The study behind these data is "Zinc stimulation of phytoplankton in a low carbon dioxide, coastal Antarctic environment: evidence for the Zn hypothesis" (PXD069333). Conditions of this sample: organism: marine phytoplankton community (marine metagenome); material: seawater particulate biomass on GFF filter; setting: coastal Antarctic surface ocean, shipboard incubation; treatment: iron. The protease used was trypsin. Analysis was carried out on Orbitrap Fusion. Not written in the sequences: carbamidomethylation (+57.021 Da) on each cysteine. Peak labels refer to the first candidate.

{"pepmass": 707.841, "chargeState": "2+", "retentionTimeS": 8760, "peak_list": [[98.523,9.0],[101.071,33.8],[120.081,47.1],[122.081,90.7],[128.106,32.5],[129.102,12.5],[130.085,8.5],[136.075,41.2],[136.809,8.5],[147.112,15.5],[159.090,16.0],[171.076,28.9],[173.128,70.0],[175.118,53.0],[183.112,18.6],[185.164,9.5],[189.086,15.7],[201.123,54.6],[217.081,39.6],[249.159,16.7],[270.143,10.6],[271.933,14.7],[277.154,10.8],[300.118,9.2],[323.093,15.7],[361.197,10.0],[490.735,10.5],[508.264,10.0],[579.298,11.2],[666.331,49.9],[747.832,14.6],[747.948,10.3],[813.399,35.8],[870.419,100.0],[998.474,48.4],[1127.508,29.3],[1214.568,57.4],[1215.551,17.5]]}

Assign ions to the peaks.
870.419: y7 | 173.128: a2 | 1214.568: y10 | 201.123: b2 | 175.118: y1 | 666.331: y5 | 998.474: y8 | 120.081: F immonium | 217.081: internal SE | 813.399: y6 | 101.071: Q immonium | 1127.508: y9 | 171.076: internal TS-H2O | 183.112: b2-H2O | 159.090: W immonium | 189.086: internal TS | 579.298: y4 | 270.143: b3-H2O | 490.735: y8-H2O(2+) | 508.264: y3 | 361.197: y2

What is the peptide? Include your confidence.
VTSEQGFSAFWR, probability 99%

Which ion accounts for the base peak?
For m/z 870.419, the assignment is y7: the last 7 residues (GFSAFWR), charge 1+.

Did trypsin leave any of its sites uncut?
The peptide contains none.

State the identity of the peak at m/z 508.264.
m/z 508.264, ion y3, the last 3 residues (FWR), charge 1+.